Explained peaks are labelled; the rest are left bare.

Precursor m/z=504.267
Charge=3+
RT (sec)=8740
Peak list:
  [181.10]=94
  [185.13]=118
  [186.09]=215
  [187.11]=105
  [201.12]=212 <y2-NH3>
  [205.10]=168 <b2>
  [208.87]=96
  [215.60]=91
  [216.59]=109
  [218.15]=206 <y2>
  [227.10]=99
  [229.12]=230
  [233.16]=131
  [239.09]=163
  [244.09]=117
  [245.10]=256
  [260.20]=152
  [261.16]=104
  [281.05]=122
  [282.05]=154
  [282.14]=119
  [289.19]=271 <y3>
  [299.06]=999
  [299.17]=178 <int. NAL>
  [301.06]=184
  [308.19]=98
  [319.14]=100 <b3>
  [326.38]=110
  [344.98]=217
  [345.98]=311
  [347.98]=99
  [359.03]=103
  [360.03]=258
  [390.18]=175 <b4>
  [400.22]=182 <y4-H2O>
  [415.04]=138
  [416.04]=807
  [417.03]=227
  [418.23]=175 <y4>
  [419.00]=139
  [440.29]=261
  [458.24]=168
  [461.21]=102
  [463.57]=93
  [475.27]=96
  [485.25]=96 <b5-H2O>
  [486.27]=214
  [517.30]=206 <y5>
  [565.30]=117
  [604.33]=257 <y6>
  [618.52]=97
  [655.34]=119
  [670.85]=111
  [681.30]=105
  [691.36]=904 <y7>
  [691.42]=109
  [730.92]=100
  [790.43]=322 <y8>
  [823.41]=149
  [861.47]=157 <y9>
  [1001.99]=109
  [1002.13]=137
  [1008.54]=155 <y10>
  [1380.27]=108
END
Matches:
1) GFNALFAVSSVEAAK: 0.99
Calculated monoisotopic mass: 1509.7827 Da
Explained intensity: 31%
Backbone bonds with an ion: 12 of 14
Taxon: Chlorobaculum tepidum

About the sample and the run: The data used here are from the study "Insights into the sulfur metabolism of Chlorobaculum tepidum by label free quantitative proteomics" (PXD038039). Organism: Chlorobaculum tepidum TLS. The protein sample was treated with trypsin for digestion. Note that fragmentation was by HCD.